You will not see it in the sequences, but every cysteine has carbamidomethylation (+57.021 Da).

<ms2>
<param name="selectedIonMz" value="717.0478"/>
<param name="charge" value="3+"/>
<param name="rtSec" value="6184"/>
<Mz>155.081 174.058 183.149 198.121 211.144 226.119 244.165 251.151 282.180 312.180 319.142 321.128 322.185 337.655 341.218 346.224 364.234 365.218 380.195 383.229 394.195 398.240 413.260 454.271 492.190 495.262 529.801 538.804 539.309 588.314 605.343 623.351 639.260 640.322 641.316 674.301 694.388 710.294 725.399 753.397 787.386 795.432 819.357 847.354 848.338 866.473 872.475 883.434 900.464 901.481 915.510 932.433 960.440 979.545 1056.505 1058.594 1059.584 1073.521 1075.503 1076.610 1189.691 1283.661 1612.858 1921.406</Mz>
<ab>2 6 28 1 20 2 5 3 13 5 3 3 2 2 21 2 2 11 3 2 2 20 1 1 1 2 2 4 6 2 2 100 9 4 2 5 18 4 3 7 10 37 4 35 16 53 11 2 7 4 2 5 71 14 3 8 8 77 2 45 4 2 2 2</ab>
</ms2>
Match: (ac)-MFGNFAHLIPLATAPQGPPK (prob. 0.99)
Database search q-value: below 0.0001
Neutral mass: 2148.122 Da
Fragment matches: 244.17 -> y2, 341.22 -> y3, 398.24 -> y4, 623.35 -> y6, 312.18 -> y6²⁺, 694.39 -> y7, 795.43 -> y8, 866.47 -> y9, 1076.61 -> y11, 538.80 -> y11²⁺, 1189.69 -> y12, 174.06 -> b1, 321.13 -> b2, 492.19 -> b4, 639.26 -> b5, 710.29 -> b6, 847.35 -> b7, 960.44 -> b8, 1073.52 -> b9, 1283.66 -> b11, 1058.59 -> y11-H2O, 1059.58 -> y11-NH3, 529.80 -> y11-H2O²⁺, 1056.51 -> b9-NH3, 819.36 -> a7, 155.08 -> internal GP, 183.15 -> internal IP-CO, 211.14 -> internal IP, 226.12 -> internal PQ, 251.15 -> internal HL, 282.18 -> internal PLA, 319.14 -> internal FGN, 322.19 -> internal AHL, 364.23 -> internal HLI, 380.20 -> internal PQGP, 383.23 -> internal PLAT

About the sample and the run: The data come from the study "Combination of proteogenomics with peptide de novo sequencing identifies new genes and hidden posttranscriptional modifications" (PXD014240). Source species: Sordaria macrospora. The enzyme used for digestion was trypsin.